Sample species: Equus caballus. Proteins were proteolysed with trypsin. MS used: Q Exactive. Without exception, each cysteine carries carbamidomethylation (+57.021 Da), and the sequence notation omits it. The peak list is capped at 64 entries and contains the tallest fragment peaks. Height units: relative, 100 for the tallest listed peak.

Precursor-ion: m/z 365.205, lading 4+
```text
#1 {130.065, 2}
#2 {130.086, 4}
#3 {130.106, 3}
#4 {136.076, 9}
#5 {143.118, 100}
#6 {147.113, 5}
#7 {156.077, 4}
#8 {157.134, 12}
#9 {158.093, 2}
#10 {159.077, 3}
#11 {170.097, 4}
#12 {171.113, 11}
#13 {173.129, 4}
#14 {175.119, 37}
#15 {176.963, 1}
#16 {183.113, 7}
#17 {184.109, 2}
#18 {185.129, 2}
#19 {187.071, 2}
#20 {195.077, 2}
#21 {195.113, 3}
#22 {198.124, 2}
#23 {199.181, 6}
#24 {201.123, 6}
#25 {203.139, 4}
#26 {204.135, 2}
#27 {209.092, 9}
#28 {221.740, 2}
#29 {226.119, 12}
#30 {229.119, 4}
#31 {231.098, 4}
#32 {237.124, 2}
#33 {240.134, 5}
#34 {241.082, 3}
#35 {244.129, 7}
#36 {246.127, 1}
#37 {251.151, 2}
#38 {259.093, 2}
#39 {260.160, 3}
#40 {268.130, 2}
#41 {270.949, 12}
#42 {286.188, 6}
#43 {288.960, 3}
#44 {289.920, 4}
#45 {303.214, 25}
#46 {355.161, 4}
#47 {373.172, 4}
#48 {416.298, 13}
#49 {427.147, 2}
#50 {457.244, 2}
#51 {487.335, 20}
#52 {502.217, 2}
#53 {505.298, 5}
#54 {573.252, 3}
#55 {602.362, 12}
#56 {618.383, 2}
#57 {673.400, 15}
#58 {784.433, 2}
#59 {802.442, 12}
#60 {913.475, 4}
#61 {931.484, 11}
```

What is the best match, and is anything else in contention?
GILDKEEADAIKR
P(correct): 0.99

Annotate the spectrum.
a2+ (143.118) | y1+ (175.119) | y2+ (303.214) | y4+ (487.335) | y6+ (673.400) | y3+ (416.298) | y5+ (602.362) | internal AI-CO (157.134) | y7+ (802.442) | y8+ (931.484) | b2+ (171.113) | internal DK (244.129) | internal LD-CO (201.123) | y2-NH3+ (286.188) | internal DKE-H2O (355.161) | internal DKE (373.172) | internal EE-CO (231.098) | internal LD (229.119) | y8-H2O+ (913.475) | internal AD-CO (159.077) | internal EE-H2O (241.082) | y1-NH3+ (158.093) | y8-H2O++ (457.244) | internal AD (187.071) | internal EE (259.093) | y7-H2O+ (784.433) | internal AI (185.129) | internal DKEE (502.217)

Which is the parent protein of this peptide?
Secretogranin-3 (SCG3, A0A9L0RZR1), residues 489 to 501.

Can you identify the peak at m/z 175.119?
mz=175.119; ion=y1+; description=the last residue (R), charge 1+

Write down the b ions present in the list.
b2.

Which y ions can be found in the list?
y1, y2, y3, y4, y5, y6, y7 and y8.